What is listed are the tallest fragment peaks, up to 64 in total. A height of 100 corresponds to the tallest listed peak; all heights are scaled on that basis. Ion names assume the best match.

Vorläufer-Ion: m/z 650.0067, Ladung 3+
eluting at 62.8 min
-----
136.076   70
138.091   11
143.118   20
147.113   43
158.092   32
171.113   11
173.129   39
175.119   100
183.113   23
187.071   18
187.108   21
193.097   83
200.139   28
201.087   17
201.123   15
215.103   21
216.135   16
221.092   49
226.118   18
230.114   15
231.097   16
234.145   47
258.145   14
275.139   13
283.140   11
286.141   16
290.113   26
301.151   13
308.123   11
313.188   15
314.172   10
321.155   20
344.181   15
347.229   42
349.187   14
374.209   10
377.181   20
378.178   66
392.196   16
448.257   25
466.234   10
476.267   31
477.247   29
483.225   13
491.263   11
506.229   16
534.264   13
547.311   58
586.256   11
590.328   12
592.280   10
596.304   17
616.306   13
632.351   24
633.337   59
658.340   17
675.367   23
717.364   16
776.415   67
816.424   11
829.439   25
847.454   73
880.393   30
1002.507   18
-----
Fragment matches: 147.113 = y1 +K, 234.145 = y2 +S, 347.229 = y3 +L, 476.267 = y4 +E, 547.311 = y5 +A, 675.367 = y6 +Q, 776.415 = y7 +T, 847.454 = y8 +A, 717.364 = b6, 816.424 = b7 +V, 466.234 = b8^2 +D, 1002.507 = b9 +A, 216.135 = y2-18, 658.340 = y6-17, 829.439 = y8-18, 586.256 = b5-18, 283.140 = internal ATQ-18, 286.141 = internal VDA, 301.151 = internal ATQ, 314.172 = internal AEL, 344.181 = internal TEL
Best candidate: MNKTELVDAVATQAELSK
ID confidence: secure
Could also be: nothing close
Elemental formula: C82H142N22O30S; Mass error: -0.0 ppm; Matched intensity: 34%; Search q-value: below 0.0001; Observed mass: 1946.998 Da; Order not fixed by the main ion series: M1-L6

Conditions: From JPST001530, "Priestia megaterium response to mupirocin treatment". The biological material was derived from Priestia megaterium NBRC 15308 = ATCC 14581. The study examines the expression of two isoleucyl-tRNA synthetase genes (ileS1, constitutive; ileS2, stress-induced and conferring mupirocin resistance) in Priestia megaterium. Cells were grown under control conditions and with mupirocin, and their proteomes were analysed. Sample details: strain: NBRC 15308 (ATCC 14581). Peptides were produced with trypsin as the protease. The measurements were made on Q Exactive.